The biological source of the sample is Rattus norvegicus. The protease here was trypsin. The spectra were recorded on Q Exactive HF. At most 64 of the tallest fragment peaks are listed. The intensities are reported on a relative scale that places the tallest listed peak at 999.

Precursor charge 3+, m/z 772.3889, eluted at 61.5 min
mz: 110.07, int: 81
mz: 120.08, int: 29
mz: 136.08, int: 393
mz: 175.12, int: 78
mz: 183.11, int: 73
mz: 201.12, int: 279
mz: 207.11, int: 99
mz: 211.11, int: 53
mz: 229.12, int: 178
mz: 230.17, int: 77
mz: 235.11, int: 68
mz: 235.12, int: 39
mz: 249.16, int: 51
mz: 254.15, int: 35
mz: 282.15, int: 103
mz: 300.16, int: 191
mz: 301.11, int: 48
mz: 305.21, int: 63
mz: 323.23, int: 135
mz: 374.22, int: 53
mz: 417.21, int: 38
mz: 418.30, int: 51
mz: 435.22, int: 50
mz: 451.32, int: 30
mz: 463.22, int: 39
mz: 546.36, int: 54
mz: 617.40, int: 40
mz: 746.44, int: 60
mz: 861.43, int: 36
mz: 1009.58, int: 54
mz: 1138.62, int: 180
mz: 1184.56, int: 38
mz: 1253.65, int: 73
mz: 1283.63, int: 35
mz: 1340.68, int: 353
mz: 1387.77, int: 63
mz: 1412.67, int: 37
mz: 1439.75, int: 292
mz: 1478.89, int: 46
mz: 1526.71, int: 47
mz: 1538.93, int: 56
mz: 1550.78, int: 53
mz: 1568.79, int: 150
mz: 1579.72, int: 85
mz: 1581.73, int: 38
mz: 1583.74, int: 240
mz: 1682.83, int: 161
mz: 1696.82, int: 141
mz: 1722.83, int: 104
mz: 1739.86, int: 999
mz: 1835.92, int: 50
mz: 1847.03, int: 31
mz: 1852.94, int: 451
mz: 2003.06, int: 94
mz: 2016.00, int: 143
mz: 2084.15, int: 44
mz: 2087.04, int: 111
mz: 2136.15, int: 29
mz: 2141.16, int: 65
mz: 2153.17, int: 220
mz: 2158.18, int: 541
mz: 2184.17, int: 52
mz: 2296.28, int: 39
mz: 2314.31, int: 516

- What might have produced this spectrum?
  {"EVAYLGNEVSDEEC[Carbamidomethyl]LK[TMTpro]R": "99%"}

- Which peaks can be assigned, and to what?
  136.08: Y immonium, 175.12: y1, 201.12: a2, 207.11: int. AY-CO, 211.11: b2-H2O, 229.12: b2, 235.11: int. AY, 282.15: b3-H2O, 300.16: b3, 301.11: int. GNE, 305.21: tag ion, 435.22: a4, 463.22: b4, 861.43: y12-H2O++, 1009.58: y5, 1138.62: y6, 1253.65: y7, 1340.68: y8, 1439.75: y9, 1550.78: y10-H2O, 1568.79: y10, 1682.83: y11, 1722.83: y12-NH3, 1739.86: y12, 1835.92: y13-NH3, 1852.94: y13, 2016.00: y14, 2087.04: y15

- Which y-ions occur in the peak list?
  y1, y5, y6, y7, y8, y9, y10, y11, y12, y13, y14 and y15.

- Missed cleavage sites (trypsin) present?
  Yes; the enzyme missed 1, after K16.

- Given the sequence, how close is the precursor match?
  Calculated m/z: 772.3885; error: +0.6 ppm.